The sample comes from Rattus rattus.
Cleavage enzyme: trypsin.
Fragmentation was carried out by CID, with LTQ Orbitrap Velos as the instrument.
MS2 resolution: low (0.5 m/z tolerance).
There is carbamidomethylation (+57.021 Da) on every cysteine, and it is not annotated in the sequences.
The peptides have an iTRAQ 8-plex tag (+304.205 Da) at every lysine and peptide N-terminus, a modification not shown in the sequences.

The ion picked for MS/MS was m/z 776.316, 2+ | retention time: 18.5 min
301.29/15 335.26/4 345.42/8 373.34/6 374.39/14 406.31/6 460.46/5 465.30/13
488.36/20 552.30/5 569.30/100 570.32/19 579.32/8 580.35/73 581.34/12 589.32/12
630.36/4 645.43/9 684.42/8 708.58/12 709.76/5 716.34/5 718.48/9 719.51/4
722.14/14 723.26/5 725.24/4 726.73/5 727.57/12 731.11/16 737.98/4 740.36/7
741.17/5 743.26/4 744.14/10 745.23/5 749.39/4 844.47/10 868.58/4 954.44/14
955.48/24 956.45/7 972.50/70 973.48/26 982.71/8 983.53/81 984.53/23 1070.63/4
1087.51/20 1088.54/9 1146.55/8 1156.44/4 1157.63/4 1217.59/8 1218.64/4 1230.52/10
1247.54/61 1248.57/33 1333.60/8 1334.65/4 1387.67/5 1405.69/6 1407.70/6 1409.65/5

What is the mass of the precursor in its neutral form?
That works out to 1550.617 Da: (m/z − 1.00728) × 2.

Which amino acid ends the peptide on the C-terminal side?
Residue: arginine (R).

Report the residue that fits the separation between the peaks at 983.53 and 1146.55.
gap=163.02; residue=tyrosine (Y); residue mass=163.06

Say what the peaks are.
335.26 [y2 +CR], 406.31 [y3 +A], 569.30 [y4 +Y], 684.42 [y5 +D], 844.47 [y6 +C], 972.50 [y7 +Q], 1087.51 [y8 +D], 465.30 [b1 +C], 580.35 [b2 +D], 708.58 [b3 +Q], 868.58 [b4 +C], 983.53 [b5 +D], 1146.55 [b6 +Y], 1217.59 [b7 +A], 954.44 [y7-H2O], 955.48 [y7-NH3 or a5], 570.32 [y4 isotope], 581.34 [b2 isotope], 709.76 [b3 isotope], 973.48 [y7 isotope], 984.53 [b5 isotope], 1088.54 [y8 isotope], 1218.64 [b7 isotope]

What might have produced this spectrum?
CDQCDYACR
How sure: almost certain

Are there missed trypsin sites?
None.